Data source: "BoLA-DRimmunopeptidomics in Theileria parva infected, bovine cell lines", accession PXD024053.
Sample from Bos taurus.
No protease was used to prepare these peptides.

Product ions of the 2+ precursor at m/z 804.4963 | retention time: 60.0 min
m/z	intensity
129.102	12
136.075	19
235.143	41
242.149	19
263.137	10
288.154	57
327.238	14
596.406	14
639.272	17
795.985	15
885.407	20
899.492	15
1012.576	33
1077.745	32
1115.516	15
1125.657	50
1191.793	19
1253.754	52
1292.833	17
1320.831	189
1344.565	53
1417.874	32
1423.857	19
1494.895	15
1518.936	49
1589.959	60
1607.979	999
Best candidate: LAGLKILRVINEPTA
Estimated confidence: 99%
Other contenders: none
Modifications: none
Calculated mass: 1606.9770 Da
Explained intensity: 86%
Backbone bonds with an ion: 12 of 14
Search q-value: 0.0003
Protein's organism: Bos taurus
Precursor neutral mass: 1606.978 Da
Residues whose order the peaks leave open: R8-I10
Peak identities:
242.149,b3
288.154,y3
596.406,b6
795.985,precursor-NH3^2
899.492,y8
1012.576,y9
1077.745,b10
1125.657,y10
1191.793,b11
1253.754,y11
1292.833,a12
1320.831,b12
1417.874,b13
1423.857,y13
1494.895,y14
1518.936,b14
1607.979,precursor